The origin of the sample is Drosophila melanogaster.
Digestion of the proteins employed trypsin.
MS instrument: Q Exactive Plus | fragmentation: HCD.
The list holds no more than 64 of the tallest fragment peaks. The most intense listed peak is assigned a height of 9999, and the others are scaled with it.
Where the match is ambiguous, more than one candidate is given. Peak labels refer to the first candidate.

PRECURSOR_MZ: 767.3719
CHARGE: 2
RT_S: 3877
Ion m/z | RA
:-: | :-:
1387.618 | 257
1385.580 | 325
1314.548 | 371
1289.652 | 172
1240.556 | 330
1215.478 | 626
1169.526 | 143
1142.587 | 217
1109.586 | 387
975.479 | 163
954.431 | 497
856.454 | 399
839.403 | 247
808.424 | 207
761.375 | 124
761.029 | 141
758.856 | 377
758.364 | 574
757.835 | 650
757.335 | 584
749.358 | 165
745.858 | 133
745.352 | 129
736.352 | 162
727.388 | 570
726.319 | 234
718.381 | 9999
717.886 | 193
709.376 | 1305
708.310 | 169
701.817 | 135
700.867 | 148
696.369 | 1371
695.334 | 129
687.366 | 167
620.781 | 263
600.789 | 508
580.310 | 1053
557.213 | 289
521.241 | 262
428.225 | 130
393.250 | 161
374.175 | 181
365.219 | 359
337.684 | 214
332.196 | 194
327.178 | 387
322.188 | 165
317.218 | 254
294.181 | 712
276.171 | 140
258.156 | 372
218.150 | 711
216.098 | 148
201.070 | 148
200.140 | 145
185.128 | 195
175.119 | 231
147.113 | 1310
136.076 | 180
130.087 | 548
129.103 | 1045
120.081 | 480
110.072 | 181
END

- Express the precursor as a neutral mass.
  Computed: 1532.729 Da. Method: (m/z − 1.00728) × 2.

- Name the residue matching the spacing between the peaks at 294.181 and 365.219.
  Difference 71.038, in line with alanine (A) (residue mass 71.037).

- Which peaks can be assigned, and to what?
  147.113: y1, 294.181: y2, 365.219: y3, 580.310: y5, 695.334: y6, 808.424: y7, 1109.586: y10, 258.156: b2, 726.319: b6, 839.403: b7, 954.431: b8, 1169.526: b10, 1240.556: b11, 620.781: b11++, 1387.618: b12, 129.103: y1-H2O, 130.087: y1-NH3, 276.171: y2-H2O, 327.178: b3-H3PO4, 428.225: b4-H3PO4, 708.310: b6-H2O, 856.454: b8-H3PO4, 1142.587: b11-H3PO4, 1289.652: b12-H3PO4, 718.381: precursor-H3PO4++, 758.364: precursor-H2O++, 758.856: precursor-NH3++, 216.098: SQ internal, 120.081: imm(F)

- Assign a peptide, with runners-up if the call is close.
  RTS(ph)TTVLDSQAFK, 90% or RTST(ph)TVLDSQAFK, 5%